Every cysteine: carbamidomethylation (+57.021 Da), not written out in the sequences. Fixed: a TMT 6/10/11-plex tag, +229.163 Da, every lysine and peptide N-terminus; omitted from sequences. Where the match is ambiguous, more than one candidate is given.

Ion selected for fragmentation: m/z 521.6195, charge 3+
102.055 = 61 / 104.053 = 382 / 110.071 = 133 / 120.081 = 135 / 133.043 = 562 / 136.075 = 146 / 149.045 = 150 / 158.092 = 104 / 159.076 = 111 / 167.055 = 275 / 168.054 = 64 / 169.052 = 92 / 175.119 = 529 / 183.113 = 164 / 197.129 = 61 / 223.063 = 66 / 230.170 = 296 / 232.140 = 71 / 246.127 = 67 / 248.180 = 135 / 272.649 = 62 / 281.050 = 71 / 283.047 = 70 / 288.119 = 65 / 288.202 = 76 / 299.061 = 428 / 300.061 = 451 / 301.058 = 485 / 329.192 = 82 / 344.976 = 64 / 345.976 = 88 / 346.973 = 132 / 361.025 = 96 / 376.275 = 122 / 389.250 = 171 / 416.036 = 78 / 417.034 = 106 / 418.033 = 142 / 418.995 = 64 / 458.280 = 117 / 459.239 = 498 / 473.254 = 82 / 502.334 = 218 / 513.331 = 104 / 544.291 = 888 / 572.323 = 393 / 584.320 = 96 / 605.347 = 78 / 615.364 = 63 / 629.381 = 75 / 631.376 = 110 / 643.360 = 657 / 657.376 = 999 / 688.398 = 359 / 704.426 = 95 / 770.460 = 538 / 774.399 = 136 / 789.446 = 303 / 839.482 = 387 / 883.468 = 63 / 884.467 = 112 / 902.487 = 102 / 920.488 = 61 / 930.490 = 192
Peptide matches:
1. NDLAMTGEITLR | very high
Theoretical neutral mass: 1561.8337 Da
Mass error: +1.9 ppm
Cleavages seen: 10 of 11
Protein match: Lon protease (lon, A0ABX6NC79)
Residues: 713-724
Precursor neutral mass: 1561.837 Da
Order not fixed by the main ion series: N1-D2
Annotation:
102.055,E immonium
104.053,M immonium
158.092,y(1)-NH3
175.119,y(1)
230.170,intact tag
288.119,int(TGE)
288.202,y(2)
389.250,y(3)
459.239,b(2)
502.334,y(4)
544.291,y(10)-NH3++
572.323,b(3)
615.364,a(4)
631.376,y(5)
643.360,b(4)
688.398,y(6)
774.399,b(5)
789.446,y(7)
920.488,y(8)

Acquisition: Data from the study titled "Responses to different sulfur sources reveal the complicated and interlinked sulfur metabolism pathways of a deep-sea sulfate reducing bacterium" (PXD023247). Sample origin: Oceanidesulfovibrio marinus. Sample conditions: run type: fraction series; strain: CS1; material: cells. The peptides come from proteins digested with trypsin. Spectra from Q Exactive Plus, fragmentation method HCD.